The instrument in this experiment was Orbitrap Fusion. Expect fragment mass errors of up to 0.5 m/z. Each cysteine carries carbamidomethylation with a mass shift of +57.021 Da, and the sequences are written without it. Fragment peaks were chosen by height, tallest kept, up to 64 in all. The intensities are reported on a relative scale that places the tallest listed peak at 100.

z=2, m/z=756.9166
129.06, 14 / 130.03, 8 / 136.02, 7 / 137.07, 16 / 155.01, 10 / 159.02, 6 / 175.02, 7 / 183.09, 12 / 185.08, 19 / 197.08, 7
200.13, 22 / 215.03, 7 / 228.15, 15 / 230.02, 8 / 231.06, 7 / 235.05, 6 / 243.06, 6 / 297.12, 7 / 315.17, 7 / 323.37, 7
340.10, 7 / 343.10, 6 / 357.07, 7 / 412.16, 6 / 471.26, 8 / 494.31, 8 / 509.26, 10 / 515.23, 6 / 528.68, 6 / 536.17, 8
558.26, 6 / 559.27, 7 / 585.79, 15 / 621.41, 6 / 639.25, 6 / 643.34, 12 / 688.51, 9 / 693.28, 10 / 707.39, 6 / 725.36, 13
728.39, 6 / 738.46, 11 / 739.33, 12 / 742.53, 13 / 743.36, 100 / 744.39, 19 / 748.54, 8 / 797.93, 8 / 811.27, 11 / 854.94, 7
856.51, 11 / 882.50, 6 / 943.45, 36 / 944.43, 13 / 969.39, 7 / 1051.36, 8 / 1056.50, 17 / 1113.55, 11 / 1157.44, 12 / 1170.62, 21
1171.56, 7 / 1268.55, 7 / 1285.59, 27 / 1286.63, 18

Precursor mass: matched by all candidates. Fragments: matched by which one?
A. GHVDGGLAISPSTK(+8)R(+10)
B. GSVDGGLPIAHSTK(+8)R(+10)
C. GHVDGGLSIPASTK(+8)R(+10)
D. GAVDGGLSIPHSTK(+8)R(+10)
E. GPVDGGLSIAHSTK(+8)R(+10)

D. The b and y ions that match come to 5 for A, 4 for B, 3 for C, 17 for D and 4 for E.

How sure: 0.99
Identified fragments: 185.08 y1 +R(+10), 509.26 y4 +STK(+8), 743.36 y6 +PH, 856.51 y7 +I, 943.45 y8 +S, 1056.50 y9 +L, 528.68 y9++, 1113.55 y10 +G, 1170.62 y11 +G, 585.79 y11++, 1285.59 y12 +D, 643.34 y12++, 728.39 y14++ +AV, 129.06 b2 +GA, 228.15 b3 +V, 343.10 b4 +D, 725.36 y6-H2O, 1268.55 y12-NH3, 639.25 b8-H2O, 200.13 a3, 315.17 a4, 744.39 y6 M+1, 944.43 y8 M+1, 1171.56 y11 M+1, 1286.63 y12 M+1